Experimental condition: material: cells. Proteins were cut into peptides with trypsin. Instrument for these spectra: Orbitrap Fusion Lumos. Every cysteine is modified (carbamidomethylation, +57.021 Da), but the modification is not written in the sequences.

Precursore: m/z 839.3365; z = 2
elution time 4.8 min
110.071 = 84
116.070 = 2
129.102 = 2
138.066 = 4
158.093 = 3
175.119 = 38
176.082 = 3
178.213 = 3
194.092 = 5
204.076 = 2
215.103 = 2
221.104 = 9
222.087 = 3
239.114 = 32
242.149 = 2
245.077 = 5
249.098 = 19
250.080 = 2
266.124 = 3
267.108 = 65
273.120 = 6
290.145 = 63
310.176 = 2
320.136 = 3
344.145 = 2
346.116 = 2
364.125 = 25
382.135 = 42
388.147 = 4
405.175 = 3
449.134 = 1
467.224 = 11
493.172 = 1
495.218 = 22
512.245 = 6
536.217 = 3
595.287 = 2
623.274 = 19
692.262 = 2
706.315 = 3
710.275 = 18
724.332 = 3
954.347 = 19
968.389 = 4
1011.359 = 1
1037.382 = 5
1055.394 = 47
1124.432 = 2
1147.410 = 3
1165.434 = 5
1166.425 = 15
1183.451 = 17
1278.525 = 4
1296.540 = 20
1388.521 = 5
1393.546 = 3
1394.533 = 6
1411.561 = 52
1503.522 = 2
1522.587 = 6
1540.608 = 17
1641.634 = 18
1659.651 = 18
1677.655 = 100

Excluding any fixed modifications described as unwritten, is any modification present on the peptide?
The answer is no.

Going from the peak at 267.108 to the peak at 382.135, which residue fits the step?
The spacing of 115.027 matches aspartate (D), whose residue mass is 115.027.

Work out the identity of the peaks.
1677.66 is precursor | 110.07 is imm H | 267.11 is b2 | 290.15 is y2 | 1411.56 is y12 | 1055.39 is y9 | 382.14 is b3 | 175.12 is y1 | 239.11 is a2 | 364.13 is b3-H2O | 495.22 is b4 | 1296.54 is y11 | 249.10 is b2-H2O | 954.35 is y8 | 623.27 is b5 | 710.28 is y6 | 1183.45 is y10 | 1540.61 is y13 | 1166.43 is y10-NH3 | 467.22 is a4 | 1522.59 is y13-H2O | 1394.53 is y12-NH3 | 273.12 is y2-NH3 | 1165.43 is y10-H2O | 1037.38 is y9-H2O | 1388.52 is b12 | 245.08 is internal ED | 1278.53 is y11-H2O | 968.39 is b8 | 388.15 is y3-NH3 | 405.18 is y3 | 158.09 is y1-NH3 | 706.32 is b6-H2O | 1393.55 is y12-H2O | 724.33 is b6 | 536.22 is y4 | 595.29 is a5 | 242.15 is internal LQ | 692.26 is y6-H2O | 449.13 is internal SMDD

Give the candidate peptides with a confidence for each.
1. HEDLQTDESSMDDR (firm)

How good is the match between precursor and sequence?
The expected m/z is 839.3365, making the error 0.0 ppm.

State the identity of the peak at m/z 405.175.
m/z 405.175: y3, the last 3 residues (DDR), charge 1+.

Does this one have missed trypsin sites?
None present.

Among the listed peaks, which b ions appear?
b2, b3, b4, b5, b6, b8 and b12.